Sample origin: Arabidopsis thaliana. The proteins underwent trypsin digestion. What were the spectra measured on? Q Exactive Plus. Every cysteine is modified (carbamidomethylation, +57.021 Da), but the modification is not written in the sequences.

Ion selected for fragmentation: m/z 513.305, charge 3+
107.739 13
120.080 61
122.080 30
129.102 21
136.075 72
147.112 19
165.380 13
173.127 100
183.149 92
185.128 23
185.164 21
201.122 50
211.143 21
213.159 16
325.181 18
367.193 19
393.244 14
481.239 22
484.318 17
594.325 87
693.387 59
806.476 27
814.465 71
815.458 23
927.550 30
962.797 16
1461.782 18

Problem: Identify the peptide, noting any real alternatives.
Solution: SLIAAYLLVLNGYK, probability 99%

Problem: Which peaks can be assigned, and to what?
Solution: a2 at 173.127 | y5 at 594.325 | Imm-Y at 136.075 | y6 at 693.387 | b2 at 201.122 | y7 at 806.476 | int(IA) at 185.128 | y4 at 481.239 | int(LV-CO) at 185.164 | y1-H2O at 129.102 | y1 at 147.112 | y3 at 367.193 | int(LV) at 213.159

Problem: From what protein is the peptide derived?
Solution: Rhodanese-like domain-containing protein 14, chloroplastic (At4g27700, Q94A65), residues 186 to 199.

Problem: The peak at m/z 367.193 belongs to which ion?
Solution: The identity of the m/z 367.193 peak is y3: the last 3 residues (GYK), charge 1+.

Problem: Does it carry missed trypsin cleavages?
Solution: There are none.

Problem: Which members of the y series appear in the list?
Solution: y1, y3, y4, y5, y6 and y7.